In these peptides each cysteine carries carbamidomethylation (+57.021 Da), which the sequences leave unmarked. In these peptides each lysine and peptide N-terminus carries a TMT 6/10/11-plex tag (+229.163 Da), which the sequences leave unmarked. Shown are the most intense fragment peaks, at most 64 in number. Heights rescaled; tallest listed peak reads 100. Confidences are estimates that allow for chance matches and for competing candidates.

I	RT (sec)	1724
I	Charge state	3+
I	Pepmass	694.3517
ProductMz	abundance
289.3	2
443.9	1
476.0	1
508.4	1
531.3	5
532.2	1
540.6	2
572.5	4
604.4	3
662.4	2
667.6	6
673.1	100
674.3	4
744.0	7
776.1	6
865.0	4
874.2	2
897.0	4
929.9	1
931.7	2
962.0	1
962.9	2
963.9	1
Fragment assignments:
531.3 → y4
532.2 → y4 isotope
604.4 → b6^2
776.1 → b9^2
874.2 → y7
897.0 → b11^2
Ranking:
- M[+15.9949]KSEEQPMDLENR (0.90)
PTMs: oxidation on M1; Bond coverage: 3 of 12; Species: Homo sapiens; Observed mass: 2080.033 Da; Stretches of unproven order: M1-Q6, P7-D9, L10-E11, N12-R13

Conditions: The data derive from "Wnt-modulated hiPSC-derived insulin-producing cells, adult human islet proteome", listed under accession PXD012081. In terms of species, the sample is from Homo sapiens. Proteins were subjected to digestion with trypsin. Spectra from Orbitrap Fusion, fragmentation method CID. The fragment scans are low resolution (about ±0.5 m/z).